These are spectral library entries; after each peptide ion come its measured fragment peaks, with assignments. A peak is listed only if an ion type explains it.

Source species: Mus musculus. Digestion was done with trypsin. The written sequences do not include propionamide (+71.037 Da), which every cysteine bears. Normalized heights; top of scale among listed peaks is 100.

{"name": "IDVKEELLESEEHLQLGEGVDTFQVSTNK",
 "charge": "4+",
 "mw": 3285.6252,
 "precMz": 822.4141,
 "mass_to_charge": [244.094, 244.128, 261.156, 272.123, 276.134, 362.202, 431.222, 449.235, 548.303, 585.316, 658.347, 659.334, 676.365, 714.366, 776.379, 805.421, 827.444, 896.952, 924.471, 953.486, 1039.504, 1046.523, 1075.042, 1124.569, 1232.608],
 "h": [14, 11, 23, 17, 22, 28, 13, 90, 74, 10, 13, 35, 63, 19, 15, 23, 33, 71, 26, 31, 100, 40, 49, 11, 14],
 "annotation": ["int GEG", "y2-NH3", "y2", "int GVD", "int FQ", "y3", "y4-H2O", "y4", "y5", "b5", "y6-H2O", "y6-NH3", "y6", "b6", "b13++", "y7-H2O", "b7", "b15++", "y8", "b16++", "y9", "b18++", "b19++", "b20++", "b22++"]}
Confidence: 0.99

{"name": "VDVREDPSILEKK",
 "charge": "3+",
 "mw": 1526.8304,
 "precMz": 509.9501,
 "mass_to_charge": [129.102, 130.086, 147.113, 187.107, 215.102, 275.206, 404.248, 407.750, 500.244, 517.335, 630.415, 657.373, 714.340, 714.885, 814.496, 898.420],
 "h": [100, 11, 24, 16, 13, 45, 19, 13, 41, 39, 17, 15, 48, 10, 13, 22],
 "annotation": ["y1-H2O", "y1-NH3", "y1", "a2", "b2", "y2", "y3", "y7++", "int DVRE", "y4", "y5", "y11++", "b6", "y12++", "y7", "b8"]}
Confidence: 0.99